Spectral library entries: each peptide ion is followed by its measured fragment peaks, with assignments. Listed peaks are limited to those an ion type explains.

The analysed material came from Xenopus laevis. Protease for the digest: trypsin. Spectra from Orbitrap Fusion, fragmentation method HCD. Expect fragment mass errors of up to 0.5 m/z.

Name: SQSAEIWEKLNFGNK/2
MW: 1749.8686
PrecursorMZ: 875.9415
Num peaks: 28
129.14 932 y1-H2O
147.11 513 y1
159.04 218 imm. W
216.08 999 b2
274.99 343 a3
303.11 399 b3
318.19 242 y3
356.14 366 b4-H2O
465.13 289 y4
485.16 249 b5-H2O
503.18 436 b5
579.13 433 y5
689.36 623 y11++
692.34 674 y6
725.14 460 y12++
768.65 396 y13++
820.34 555 y7
931.40 299 b8
949.41 666 y8
1135.46 999 y9
1136.53 569 y9 isotope
1248.76 314 y10
1377.81 424 y11
1378.73 242 y11 isotope
1431.72 112 y12-NH3
1490.79 162 b13
1518.92 78 y13-NH3
1535.82 396 y13
How sure: very high

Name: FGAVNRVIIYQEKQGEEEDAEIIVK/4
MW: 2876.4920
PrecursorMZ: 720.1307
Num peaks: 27
120.20 854 imm. F
129.07 738 y1-H2O
136.16 583 imm. Y
147.05 450 y1
177.13 281 a2
205.06 700 b2
246.12 349 y2
276.15 200 b3
323.19 295 b6++
373.01 191 b7++
429.15 327 b8++
472.31 140 y4
645.40 255 b6
672.21 389 y6
744.39 672 b7 or y13++
787.41 258 y7
857.45 800 b8
858.53 310 b8 isotope
868.36 375 y22+++
911.35 999 b24+++
954.85 399 y16++
970.58 375 b9
1203.84 230 b21++
1231.63 254 y11
1359.65 103 y12
1616.72 65 y14
1686.88 33 b15-NH3
How sure: very high

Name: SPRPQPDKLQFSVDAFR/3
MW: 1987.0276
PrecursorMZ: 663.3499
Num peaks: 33
175.12 223 y1
185.05 57 b2
283.83 92 b5++
323.17 186 b3-H2O
341.15 462 b3
393.15 421 y3
453.84 127 b8++
501.41 780 b9-H2O++
508.29 355 y4
510.40 620 b9++
566.24 830 b5
574.38 274 b10++
607.27 275 y5
694.26 742 y6
695.31 327 y6 isotope
778.29 673 b7
779.30 395 b7 isotope
798.76 184 b14++
824.67 126 y14++
841.37 999 y7
842.38 661 y7 isotope
906.41 274 b8
952.38 244 y8-NH3
969.47 491 y8
1001.53 153 b9-H2O
1019.55 143 b9
1020.50 89 b9 isotope
1082.49 283 y9
1083.55 147 y9 isotope
1210.66 16 y10
1277.69 31 b11-NH3
1325.55 21 y11
1422.81 14 y12
How sure: very high

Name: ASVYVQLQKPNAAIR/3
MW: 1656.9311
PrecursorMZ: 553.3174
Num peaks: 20
136.13 635 imm. Y
175.09 484 y1
240.09 505 b3-H2O
341.21 154 y3-H2O
385.28 148 y7++
505.81 357 y9++
547.28 414 parent-H2O+++
569.99 346 y10++
619.55 415 y11++
641.33 999 y6
642.35 323 y6 isotope
700.85 486 y12++
769.39 396 y7
770.41 214 y7 isotope
897.50 376 y8
898.54 164 y8 isotope
1010.59 347 y9
1011.55 203 y9 isotope
1138.64 93 y10
1237.72 23 y11
How sure: very high

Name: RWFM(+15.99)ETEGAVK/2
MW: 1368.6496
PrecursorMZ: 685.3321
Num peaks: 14
129.15 612 a1
147.03 999 y1
228.27 322 y2-H2O
246.18 419 y2
374.15 267 y4
490.18 215 b3
766.40 388 b5
996.48 290 b7
1053.51 239 b8
1124.45 591 b9
1125.39 482 b9 isotope
1195.59 257 y10-H2O or a10
1223.58 218 b10
1224.49 169 b10 isotope
How sure: very high